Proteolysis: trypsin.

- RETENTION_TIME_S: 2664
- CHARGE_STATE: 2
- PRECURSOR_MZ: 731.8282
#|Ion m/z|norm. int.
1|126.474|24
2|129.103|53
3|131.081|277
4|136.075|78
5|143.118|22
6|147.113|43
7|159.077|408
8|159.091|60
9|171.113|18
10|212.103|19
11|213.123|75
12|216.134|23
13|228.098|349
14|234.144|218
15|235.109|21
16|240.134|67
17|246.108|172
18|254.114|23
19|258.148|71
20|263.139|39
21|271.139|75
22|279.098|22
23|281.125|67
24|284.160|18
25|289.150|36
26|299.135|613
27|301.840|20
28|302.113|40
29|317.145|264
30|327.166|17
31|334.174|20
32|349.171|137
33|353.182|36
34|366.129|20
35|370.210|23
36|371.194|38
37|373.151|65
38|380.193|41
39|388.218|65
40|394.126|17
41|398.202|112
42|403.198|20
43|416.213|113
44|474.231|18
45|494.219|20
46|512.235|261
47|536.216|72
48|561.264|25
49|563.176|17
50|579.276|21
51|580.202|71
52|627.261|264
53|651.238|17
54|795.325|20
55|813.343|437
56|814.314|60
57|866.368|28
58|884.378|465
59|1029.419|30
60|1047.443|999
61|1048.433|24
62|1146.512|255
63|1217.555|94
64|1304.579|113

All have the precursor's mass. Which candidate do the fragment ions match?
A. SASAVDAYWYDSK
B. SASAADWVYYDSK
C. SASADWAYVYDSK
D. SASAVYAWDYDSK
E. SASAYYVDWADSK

Option: D; peptide: SASAVYAWDYDSK. Matched b and y ions by option: 12 for A, 10 for B, 10 for C, 16 for D and 9 for E.

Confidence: near certain, 99%
Peak labels: 129.103 is y1-18, 131.081 is a2, 136.075 is immonium Y, 143.118 is internal AV-28, 147.113 is y1, 159.077 is b2, 159.091 is immonium W, 171.113 is internal AV, 216.134 is y2-18, 228.098 is b3-18, 234.144 is y2, 235.109 is internal YA, 246.108 is b3, 263.139 is internal VY, 279.098 is internal DY, 289.150 is a4, 299.135 is b4-18, 302.113 is internal WD, 317.145 is b4, 334.174 is internal AVY, 349.171 is y3, 366.129 is internal YDS, 373.151 is internal AWD, 388.218 is a5, 394.126 is internal DYD, 398.202 is b5-18, 416.213 is b5, 494.219 is y4-18, 512.235 is y4, 536.216 is internal YAWD, 561.264 is b6-18, 579.276 is b6, 580.202 is internal WDYD, 627.261 is y5, 795.325 is y6-18, 813.343 is y6, 866.368 is y7-18, 884.378 is y7, 1047.443 is y8, 1146.512 is y9, 1217.555 is y10, 1304.579 is y11